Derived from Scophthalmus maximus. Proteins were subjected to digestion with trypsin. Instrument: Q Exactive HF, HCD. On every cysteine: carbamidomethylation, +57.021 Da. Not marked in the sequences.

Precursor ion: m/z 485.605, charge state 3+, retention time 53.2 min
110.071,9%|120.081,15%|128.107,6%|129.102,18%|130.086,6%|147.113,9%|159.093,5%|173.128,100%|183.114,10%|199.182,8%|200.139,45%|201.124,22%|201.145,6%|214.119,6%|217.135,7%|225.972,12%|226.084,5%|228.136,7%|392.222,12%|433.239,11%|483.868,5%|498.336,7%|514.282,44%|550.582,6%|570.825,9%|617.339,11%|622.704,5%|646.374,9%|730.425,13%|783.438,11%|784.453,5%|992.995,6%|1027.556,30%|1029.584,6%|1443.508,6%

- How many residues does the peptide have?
  13 residues long.

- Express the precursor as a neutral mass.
  1453.793 Da, calculated as (m/z − 1.00728) × 3.

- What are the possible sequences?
  TVNIPFHLALSDK
Conf.: very high

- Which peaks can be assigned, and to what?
  147.11 -> y1, 646.37 -> y6, 783.44 -> y7, 392.22 -> y7(2+), 1027.56 -> y9, 514.28 -> y9(2+), 570.83 -> y10(2+), 201.12 -> b2, 129.10 -> y1-H2O, 130.09 -> y1-NH3, 183.11 -> b2-H2O, 173.13 -> a2, 200.14 -> NI-CO internal, 214.12 -> VN internal, 228.14 -> NI internal, 110.07 -> imm. H, 120.08 -> imm. F

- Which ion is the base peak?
  At m/z 173.128 the ion is a2, which denotes the first 2 residues (TV), charge 1+, minus CO.